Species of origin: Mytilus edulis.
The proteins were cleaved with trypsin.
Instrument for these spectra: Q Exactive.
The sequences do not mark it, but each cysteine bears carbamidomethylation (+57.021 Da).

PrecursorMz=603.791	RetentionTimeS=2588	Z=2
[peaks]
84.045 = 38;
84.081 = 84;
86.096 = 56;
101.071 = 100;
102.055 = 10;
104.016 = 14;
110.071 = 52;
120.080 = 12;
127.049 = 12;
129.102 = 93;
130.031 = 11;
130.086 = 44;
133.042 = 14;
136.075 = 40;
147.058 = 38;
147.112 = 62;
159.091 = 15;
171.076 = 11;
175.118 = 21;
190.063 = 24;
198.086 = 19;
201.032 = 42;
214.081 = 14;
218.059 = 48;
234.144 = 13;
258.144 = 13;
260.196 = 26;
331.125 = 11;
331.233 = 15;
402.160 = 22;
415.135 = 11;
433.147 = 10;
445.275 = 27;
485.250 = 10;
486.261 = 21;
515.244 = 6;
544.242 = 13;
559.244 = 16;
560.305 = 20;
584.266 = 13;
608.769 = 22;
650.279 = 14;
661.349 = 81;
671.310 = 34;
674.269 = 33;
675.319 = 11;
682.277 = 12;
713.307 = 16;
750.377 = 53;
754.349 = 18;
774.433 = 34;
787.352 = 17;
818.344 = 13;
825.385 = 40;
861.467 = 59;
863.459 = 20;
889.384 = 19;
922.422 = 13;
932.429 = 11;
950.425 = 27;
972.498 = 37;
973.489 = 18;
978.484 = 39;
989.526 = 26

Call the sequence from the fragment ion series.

A precursor at m/z 603.791 with charge 2+ means a neutral mass of 1205.567 Da.

y series, C-terminal residue first, counted from water plus a proton (19.018):
y1 147.112: +128.094 = K
y2 260.196: +113.084 = L/I
y3 331.233: +71.037 = A
y4 445.275: +114.042 = N
y5 560.305: +115.030 = D
y6 661.349: +101.044 = T
y7 774.433: +113.084 = L/I
y8 861.467: +87.034 = S
y9 989.526: +128.059 = Q
Gap between the last y ion and the whole peptide (MH+): 217.05 = a gap, perhaps C(+57.02) + G

b fragments, read from the N-terminus, starting with one proton (1.007):
b2 218.059: +217.052 = a gap, perhaps C(+57.02) + G
b4 433.147: +215.088 = a gap, perhaps N + T, or Q + S

Reading, N- to C-terminus: <217.052>QSLTDNALK (unresolved stretches are given as masses). Each L may be isoleucine.

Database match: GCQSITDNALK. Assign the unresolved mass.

217.052 = GC(+57.02) (calculated 217.052)
Peptide mass: 1205.571 Da (calculated).

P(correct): 0.99
Marked peaks: [(147.112, "y(1) +K"), (260.196, "y(2) +L"), (331.233, "y(3) +A"), (445.275, "y(4) +N"), (560.305, "y(5) +D"), (661.349, "y(6) +T"), (774.433, "y(7) +I"), (861.467, "y(8) +S"), (989.526, "y(9) +Q"), (218.059, "b(2) +GC"), (433.147, "b(4) +QS"), (129.102, "y(1)-H2O"), (130.086, "y(1)-NH3"), (972.498, "y(9)-NH3"), (486.261, "y(9)-H2O(2+)"), (415.135, "b(4)-H2O"), (190.063, "a(2)"), (331.125, "int TDN"), (402.160, "int TDNA"), (84.045, "immonium Q-NH3"), (84.081, "immonium K-NH3"), (86.096, "immonium L/I"), (101.071, "immonium Q"), (133.042, "immonium C(cam)")]